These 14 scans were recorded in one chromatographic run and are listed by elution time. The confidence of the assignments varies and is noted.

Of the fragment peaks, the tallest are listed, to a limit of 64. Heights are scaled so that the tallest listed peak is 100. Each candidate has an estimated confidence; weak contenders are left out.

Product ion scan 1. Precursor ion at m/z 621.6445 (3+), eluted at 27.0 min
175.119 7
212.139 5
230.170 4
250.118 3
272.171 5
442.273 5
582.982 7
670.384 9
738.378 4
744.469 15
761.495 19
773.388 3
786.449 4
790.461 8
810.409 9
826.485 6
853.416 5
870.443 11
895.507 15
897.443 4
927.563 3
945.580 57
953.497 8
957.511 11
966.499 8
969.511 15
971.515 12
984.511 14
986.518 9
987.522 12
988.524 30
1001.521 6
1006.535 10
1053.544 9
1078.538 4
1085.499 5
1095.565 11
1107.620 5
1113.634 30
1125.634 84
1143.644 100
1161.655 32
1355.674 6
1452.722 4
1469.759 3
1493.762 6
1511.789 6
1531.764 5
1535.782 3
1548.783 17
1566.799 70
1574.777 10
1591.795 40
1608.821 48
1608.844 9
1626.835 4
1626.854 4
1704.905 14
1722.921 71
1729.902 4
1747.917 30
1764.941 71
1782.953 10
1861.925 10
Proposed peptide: [TMTpro]-HLDRS[Phospho]PESERPR 0.90
Ions assigned: 175.12 y(1), 272.17 y(2), 442.27 b(1), 670.38 b(3), 773.39 y(6), 826.49 b(4), 853.42 y(7)-NH3, 870.44 y(7), 895.51 b(5)-H3PO4, 1095.57 y(9)-H3PO4

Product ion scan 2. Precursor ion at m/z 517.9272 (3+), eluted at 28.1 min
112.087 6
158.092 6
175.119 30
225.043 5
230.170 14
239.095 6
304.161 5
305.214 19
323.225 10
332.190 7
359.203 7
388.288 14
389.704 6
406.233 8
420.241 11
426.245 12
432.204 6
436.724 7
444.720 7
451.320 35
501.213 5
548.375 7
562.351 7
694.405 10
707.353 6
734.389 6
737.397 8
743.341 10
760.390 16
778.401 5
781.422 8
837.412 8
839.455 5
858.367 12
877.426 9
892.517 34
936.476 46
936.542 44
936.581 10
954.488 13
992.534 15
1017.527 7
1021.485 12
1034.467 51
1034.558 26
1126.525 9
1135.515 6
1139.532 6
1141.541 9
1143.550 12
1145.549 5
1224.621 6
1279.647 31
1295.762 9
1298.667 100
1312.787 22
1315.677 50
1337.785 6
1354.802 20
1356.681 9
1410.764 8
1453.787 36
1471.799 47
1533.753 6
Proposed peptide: [TMTpro]-RS[Phospho]DDNEK[TMTpro] 0.90
Ions assigned: 112.09 Imm-R-NH3, 305.21 intact tag, 451.32 y(1), 562.35 y(2)-H2O, 694.41 y(3), 743.34 b(3), 760.39 b(4)-H3PO4, 858.37 b(4)

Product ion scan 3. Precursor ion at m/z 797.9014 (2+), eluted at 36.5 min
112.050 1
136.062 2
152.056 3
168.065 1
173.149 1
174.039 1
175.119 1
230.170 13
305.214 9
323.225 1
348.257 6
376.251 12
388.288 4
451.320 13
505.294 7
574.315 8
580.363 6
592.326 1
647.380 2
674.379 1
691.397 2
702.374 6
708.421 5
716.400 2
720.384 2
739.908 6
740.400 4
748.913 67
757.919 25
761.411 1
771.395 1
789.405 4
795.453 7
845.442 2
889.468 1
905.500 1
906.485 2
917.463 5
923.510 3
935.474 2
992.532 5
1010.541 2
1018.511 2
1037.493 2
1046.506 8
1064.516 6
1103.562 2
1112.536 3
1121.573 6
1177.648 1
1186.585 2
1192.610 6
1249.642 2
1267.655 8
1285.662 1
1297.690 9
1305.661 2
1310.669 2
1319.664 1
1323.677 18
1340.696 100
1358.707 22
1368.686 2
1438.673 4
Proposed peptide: [TMTpro]-AES[Phospho]QSQEK[TMTpro] 0.98
Ions assigned: 305.21 intact tag, 348.26 a(1), 376.25 b(1), 451.32 y(1), 505.29 b(2), 574.32 b(3)-H3PO4, 580.36 y(2), 691.40 y(3)-NH3, 702.37 b(4)-H3PO4, 708.42 y(3), 748.91 prec-H3PO4++, 789.41 b(5)-H3PO4, 795.45 y(4), 905.50 y(5)-H2O, 906.49 y(5)-NH3, 917.46 b(6)-H3PO4, 923.51 y(5), 992.53 y(6)-H3PO4, 1046.51 b(7)-H3PO4, 1121.57 y(7)-H3PO4

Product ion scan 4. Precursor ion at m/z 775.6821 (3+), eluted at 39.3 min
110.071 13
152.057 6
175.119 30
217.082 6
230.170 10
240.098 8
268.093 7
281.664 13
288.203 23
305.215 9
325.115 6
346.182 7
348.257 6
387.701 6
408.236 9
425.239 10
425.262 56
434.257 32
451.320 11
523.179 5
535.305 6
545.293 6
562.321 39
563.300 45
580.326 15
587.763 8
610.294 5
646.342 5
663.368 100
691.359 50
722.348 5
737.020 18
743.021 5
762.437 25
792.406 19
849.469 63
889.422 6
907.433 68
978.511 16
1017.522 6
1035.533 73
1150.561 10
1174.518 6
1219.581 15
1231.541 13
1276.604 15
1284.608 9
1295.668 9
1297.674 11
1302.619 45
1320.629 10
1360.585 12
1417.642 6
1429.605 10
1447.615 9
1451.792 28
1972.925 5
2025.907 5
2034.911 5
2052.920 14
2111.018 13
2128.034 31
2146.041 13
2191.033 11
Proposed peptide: [TMTpro]-EEQTDTS[Phospho]DGESVTHHIR 0.98
Ions assigned: 110.07 Imm-H, 175.12 y(1), 217.08 internal TD, 281.66 y(4)++, 288.20 y(2), 305.22 intact tag, 408.24 y(3)-NH3, 425.24 y(7)++, 425.26 y(3), 434.26 b(1), 535.31 a(2), 545.29 b(2)-H2O, 562.32 y(4), 563.30 b(2), 610.29 y(11)-H3PO4++, 646.34 y(5)-NH3, 663.37 y(5), 691.36 b(3), 743.02 prec-H3PO4+++, 762.44 y(6), 792.41 b(4), 849.47 y(7), 889.42 b(5)-H2O, 907.43 b(5), 978.51 y(8), 1017.52 y(9)-H2O, 1035.53 y(9), 1150.56 y(10), 1219.58 y(11)-H3PO4, 1320.63 y(12)-H3PO4

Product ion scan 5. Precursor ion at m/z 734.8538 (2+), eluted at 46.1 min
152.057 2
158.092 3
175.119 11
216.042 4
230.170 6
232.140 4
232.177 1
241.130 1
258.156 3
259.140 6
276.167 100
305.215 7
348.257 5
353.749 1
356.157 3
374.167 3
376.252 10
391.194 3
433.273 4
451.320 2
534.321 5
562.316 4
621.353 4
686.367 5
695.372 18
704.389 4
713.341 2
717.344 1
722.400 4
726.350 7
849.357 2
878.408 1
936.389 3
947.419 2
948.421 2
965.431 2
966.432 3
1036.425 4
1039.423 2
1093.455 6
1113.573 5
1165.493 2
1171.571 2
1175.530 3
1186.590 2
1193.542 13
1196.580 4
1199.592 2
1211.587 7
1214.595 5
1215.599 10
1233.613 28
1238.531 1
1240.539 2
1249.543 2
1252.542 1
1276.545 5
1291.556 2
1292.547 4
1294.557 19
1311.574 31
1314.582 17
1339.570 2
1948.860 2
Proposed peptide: [TMTpro]-AGTSTY[Phospho]IDTR 0.99
Ions assigned: 158.09 y(1)-NH3, 175.12 y(1), 216.04 Imm-Y(ph), 258.16 y(2)-H2O, 259.14 y(2)-NH3, 276.17 y(2), 305.22 intact tag, 348.26 a(1), 374.17 y(3)-NH3, 376.25 b(1), 391.19 y(3), 433.27 b(2), 534.32 b(3), 621.35 b(4), 704.39 b(5)-H2O, 722.40 b(5), 947.42 b(6)-H2O, 948.42 b(6)-H2O M+1, 965.43 b(6), 1093.46 y(9), 1175.53 b(8)-H2O, 1193.54 b(8)

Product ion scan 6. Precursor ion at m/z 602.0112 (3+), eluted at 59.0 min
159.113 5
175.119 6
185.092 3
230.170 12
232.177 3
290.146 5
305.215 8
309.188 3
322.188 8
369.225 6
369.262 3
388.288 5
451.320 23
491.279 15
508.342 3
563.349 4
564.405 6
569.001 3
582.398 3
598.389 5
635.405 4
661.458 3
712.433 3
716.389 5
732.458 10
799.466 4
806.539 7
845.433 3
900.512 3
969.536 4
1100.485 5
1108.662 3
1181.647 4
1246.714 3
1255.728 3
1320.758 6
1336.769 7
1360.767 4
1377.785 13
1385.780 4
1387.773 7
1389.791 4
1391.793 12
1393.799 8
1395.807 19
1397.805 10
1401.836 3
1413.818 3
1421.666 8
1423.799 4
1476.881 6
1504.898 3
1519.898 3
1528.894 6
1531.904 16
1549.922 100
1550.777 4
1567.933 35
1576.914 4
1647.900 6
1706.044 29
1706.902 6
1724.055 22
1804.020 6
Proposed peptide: [TMTpro]-K[TMTpro]S[Phospho]TSNFK[TMTpro] 0.90
Ions assigned: 305.22 intact tag, 369.26 b(1)++, 451.32 y(1), 598.39 y(2), 712.43 y(3), 799.47 y(4), 806.54 b(2)-H3PO4, 900.51 y(5), 969.54 y(6)-H3PO4, 1108.66 b(5)-H3PO4, 1255.73 b(6)-H3PO4, 1804.02 prec

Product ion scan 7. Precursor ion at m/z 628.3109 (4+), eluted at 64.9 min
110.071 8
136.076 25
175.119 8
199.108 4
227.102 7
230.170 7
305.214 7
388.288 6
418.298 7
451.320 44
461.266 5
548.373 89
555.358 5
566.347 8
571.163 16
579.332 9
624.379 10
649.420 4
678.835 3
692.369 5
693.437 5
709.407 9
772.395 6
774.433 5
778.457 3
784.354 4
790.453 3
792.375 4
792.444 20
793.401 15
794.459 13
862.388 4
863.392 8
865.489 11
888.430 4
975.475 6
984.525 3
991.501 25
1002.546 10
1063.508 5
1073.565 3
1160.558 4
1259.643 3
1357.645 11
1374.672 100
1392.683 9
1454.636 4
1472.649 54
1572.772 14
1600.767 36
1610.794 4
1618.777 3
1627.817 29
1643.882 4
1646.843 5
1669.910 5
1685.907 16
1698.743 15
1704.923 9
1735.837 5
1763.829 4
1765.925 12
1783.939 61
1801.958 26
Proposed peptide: [TMTpro]-RS[Phospho]REEEWDPEYTPK[TMTpro] 0.98
Ions assigned: 136.08 Imm-Y, 199.11 internal TP, 227.10 internal PE, 305.21 intact tag, 451.32 y(1), 548.37 y(2), 649.42 y(3), 1073.57 b(6)-H3PO4, 1259.64 b(7)-H3PO4, 1374.67 b(8)-H3PO4, 1454.64 b(8)-H2O, 1472.65 b(8), 1600.77 b(10)-H3PO4, 1698.74 b(10), 1763.83 b(11)-H3PO4

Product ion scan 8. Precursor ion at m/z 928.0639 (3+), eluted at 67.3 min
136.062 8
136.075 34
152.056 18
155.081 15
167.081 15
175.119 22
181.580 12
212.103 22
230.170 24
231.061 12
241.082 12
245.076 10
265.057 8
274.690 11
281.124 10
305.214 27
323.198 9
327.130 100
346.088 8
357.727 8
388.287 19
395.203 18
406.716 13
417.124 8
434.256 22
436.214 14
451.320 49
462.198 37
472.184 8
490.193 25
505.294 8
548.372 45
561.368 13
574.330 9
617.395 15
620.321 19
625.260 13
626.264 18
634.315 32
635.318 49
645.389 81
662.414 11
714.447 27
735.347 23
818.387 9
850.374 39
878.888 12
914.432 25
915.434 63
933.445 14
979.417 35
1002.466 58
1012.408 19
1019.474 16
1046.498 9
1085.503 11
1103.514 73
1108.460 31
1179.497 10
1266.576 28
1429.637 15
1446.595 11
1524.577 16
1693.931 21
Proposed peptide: [TMTpro]-EADDDEEADDDVSEMPS[Phospho]PK[TMTpro] 0.99
Ions assigned: 274.69 y(2)++, 305.21 intact tag, 346.09 internal DDD, 357.73 y(4)-H3PO4++, 406.72 y(4)++, 417.12 internal ADDD, 434.26 b(1), 451.32 y(1), 505.29 b(2), 548.37 y(2), 617.40 y(3)-H3PO4, 620.32 b(3), 714.45 y(4)-H3PO4, 735.35 b(4), 850.37 b(5), 979.42 b(6), 1108.46 b(7), 1179.50 b(8), 1524.58 b(11)

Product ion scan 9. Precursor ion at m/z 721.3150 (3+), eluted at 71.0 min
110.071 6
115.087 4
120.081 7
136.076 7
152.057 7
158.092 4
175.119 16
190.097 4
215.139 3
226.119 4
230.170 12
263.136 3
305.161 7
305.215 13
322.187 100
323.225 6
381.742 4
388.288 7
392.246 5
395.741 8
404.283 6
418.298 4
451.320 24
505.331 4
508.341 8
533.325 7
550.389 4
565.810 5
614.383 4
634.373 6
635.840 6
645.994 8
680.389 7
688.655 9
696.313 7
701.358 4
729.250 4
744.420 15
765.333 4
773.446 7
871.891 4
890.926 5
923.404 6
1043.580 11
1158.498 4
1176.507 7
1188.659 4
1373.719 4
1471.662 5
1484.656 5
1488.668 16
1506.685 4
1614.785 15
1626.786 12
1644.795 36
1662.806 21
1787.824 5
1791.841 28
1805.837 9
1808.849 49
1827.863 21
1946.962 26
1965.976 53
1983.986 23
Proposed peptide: [TMTpro]-SLERPSS[Phospho]SAS[Phospho]MAGDFR 0.65; alternatively [TMTpro]-SLERPS[Phospho]SSAS[Phospho]MAGDFR 0.30
These differ only in where the modification sits.
Ions assigned (first sequence): 120.08 Imm-F, 158.09 y(1)-NH3, 175.12 y(1), 305.16 y(2)-NH3, 305.22 intact tag, 322.19 y(2), 392.25 b(1), 395.74 b(4)++, 505.33 b(2), 565.81 b(8)-H3PO4++, 634.37 b(3), 688.66 prec-H3PO4+++, 696.31 y(6), 765.33 y(7)-H3PO4, 773.45 b(4)-NH3, 871.89 b(14)-H3PO4++, 923.40 y(9)-H3PO4, 1043.58 b(7)-H3PO4

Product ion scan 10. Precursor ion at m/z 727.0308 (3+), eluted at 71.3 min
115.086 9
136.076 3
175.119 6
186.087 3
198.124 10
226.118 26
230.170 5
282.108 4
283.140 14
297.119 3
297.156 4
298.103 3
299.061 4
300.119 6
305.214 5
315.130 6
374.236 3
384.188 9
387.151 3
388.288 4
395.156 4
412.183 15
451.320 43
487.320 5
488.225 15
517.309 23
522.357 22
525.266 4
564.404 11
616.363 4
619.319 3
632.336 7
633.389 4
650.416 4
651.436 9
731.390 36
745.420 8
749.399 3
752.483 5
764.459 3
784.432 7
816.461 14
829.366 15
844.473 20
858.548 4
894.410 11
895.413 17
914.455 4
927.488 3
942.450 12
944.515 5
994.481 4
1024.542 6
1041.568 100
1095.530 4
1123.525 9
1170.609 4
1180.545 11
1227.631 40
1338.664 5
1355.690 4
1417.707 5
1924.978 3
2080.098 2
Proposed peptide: [TMTpro]-S[Phospho]LEDIPSDSSNQAK[TMTpro] 0.99
Ions assigned: 282.11 internal PSD-H2O, 300.12 internal PSD, 305.21 intact tag, 387.15 internal PSDS, 451.32 y(1), 487.32 b(2)-H3PO4, 522.36 y(2), 616.36 b(3)-H3PO4, 619.32 y(9)++, 633.39 y(3)-NH3, 650.42 y(3), 731.39 b(4)-H3PO4, 764.46 y(4), 829.37 b(4), 844.47 b(5)-H3PO4, 914.46 a(5), 942.45 b(5)

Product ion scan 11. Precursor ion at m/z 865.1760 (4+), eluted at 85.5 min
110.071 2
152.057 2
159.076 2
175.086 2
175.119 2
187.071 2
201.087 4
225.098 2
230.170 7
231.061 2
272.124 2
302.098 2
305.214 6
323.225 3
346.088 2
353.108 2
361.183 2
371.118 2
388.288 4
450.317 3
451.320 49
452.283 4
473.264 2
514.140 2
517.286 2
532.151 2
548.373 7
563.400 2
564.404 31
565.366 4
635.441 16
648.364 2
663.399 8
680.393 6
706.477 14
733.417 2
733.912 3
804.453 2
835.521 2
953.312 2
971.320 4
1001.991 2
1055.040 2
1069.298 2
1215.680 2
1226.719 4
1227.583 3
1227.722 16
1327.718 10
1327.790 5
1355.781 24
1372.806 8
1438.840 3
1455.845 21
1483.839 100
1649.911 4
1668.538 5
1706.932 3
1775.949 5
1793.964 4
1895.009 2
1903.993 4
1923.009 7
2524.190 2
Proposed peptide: [TMTpro]-FIDK[TMTpro]DQQPS[Phospho]GSEGEDDDAEAALK[TMTpro] 0.75; alternatively [TMTpro]-FIDK[TMTpro]DQQPSGS[Phospho]EGEDDDAEAALK[TMTpro] 0.25
These differ only in where the modification sits.
Ions assigned (first sequence): 159.08 internal EG-CO, 187.07 internal EG, 201.09 internal AE, 231.06 internal DD, 272.12 internal AEA, 302.10 internal GED, 305.21 intact tag, 346.09 internal DDD, 451.32 y(1), 452.28 b(1), 564.40 y(2), 565.37 b(2), 635.44 y(3), 680.39 b(3), 706.48 y(4), 733.42 b(7)-H2O++, 733.91 b(7)-NH3++, 804.45 internal K[TMTpro]DQQ, 835.52 y(5), 1001.99 b(12)-H2O++, 1055.04 b(14)-H3PO4++, 1227.58 b(17)-H3PO4++, 1227.72 b(5), 1327.79 a(6), 1355.78 b(6), 1455.85 a(7), 1483.84 b(7), 1649.91 b(9)-H3PO4, 1706.93 b(10)-H3PO4, 1793.96 b(11)-H3PO4, 1923.01 b(12)-H3PO4

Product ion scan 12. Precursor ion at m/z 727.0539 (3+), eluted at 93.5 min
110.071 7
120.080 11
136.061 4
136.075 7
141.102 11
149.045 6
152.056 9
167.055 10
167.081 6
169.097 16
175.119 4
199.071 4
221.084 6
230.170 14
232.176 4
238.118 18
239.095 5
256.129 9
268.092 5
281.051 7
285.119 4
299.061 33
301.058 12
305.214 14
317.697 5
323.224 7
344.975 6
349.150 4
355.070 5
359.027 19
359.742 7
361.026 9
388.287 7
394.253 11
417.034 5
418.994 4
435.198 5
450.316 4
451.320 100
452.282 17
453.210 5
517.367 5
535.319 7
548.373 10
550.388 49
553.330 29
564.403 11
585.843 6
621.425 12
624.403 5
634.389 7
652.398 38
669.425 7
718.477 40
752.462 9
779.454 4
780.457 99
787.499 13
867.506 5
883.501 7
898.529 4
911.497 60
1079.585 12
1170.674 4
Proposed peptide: [TMTpro]-FTVQMPASQS[Phospho]PAVK[TMTpro] 0.98
Ions assigned: 120.08 Imm-F, 141.10 internal PA-CO, 169.10 internal PA, 238.12 internal PAS-H2O, 256.13 internal PAS, 305.21 intact tag, 359.74 y(4)++, 394.25 y(5)-H3PO4++, 451.32 y(1), 452.28 b(1), 535.32 b(2)-H2O, 550.39 y(2), 553.33 b(2), 585.84 y(9)-H3PO4++, 621.43 y(3), 624.40 a(3), 634.39 b(3)-H2O, 652.40 b(3), 718.48 y(4), 752.46 a(4), 780.46 b(4), 787.50 y(5)-H3PO4, 883.50 a(5), 911.50 b(5), 1079.59 b(7), 1170.67 y(9)-H3PO4

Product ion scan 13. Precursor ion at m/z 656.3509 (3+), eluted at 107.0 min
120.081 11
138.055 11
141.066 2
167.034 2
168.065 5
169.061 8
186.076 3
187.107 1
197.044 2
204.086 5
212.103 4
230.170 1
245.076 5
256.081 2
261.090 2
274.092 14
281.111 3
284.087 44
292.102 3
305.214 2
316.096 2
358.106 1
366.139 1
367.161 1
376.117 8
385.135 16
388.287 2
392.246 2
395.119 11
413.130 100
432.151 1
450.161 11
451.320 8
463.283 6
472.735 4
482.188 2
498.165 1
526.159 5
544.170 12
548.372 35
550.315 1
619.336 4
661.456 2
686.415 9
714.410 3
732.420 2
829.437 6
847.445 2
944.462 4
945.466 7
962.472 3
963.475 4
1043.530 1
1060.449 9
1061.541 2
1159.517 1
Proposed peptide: [TMTpro]-SASS[Phospho]LDDVFLPK[TMTpro] 0.95
Ions assigned: 120.08 Imm-F, 305.21 intact tag, 392.25 b(1), 451.32 y(1), 463.28 b(2), 548.37 y(2), 550.32 b(3), 619.34 b(4)-H3PO4, 661.46 y(3), 732.42 b(5)-H3PO4, 847.45 b(6)-H3PO4, 962.47 b(7)-H3PO4, 1060.45 b(7), 1061.54 b(8)-H3PO4, 1159.52 b(8)

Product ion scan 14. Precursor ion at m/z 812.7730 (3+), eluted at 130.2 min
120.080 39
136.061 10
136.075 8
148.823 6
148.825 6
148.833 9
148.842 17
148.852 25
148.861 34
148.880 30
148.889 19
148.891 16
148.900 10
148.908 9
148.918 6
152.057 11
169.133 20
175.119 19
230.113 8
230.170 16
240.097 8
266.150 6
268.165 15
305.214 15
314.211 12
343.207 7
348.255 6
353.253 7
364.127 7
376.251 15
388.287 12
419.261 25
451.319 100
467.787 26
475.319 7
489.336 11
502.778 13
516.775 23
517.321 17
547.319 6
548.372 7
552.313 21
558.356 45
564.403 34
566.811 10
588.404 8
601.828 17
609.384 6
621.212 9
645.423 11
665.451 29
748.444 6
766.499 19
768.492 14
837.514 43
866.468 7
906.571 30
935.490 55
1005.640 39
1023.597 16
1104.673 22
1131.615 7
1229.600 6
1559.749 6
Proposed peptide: [TMTpro]-ALS[Phospho]PLS[Phospho]PVAIEQTTLK[TMTpro] 0.99
Ions assigned: 268.17 internal PVA, 305.21 intact tag, 348.26 a(1), 364.13 internal S[Phospho]PV, 376.25 b(1), 451.32 y(1), 489.34 b(2), 558.36 b(3)-H3PO4, 564.40 y(2), 665.45 y(3), 766.50 y(4), 768.49 b(5)-H3PO4, 866.47 b(5), 935.49 b(6)-H3PO4, 1023.60 y(6), 1131.62 b(8)-H3PO4, 1229.60 b(8)

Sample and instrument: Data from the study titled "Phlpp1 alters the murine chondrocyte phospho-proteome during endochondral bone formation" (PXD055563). The sample under study is from Mus musculus. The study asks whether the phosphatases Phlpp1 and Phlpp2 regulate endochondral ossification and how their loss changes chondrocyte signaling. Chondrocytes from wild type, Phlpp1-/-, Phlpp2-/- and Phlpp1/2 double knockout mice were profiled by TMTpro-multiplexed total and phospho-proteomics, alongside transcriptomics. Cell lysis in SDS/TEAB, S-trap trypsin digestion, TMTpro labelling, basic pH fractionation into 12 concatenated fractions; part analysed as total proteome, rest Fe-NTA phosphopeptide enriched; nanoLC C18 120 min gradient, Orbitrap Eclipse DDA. Conditions of this sample: material: chondrocytes; extract: phosphopeptide enriched (Fe-NTA); fraction: 10. The peptides come from proteins digested with trypsin.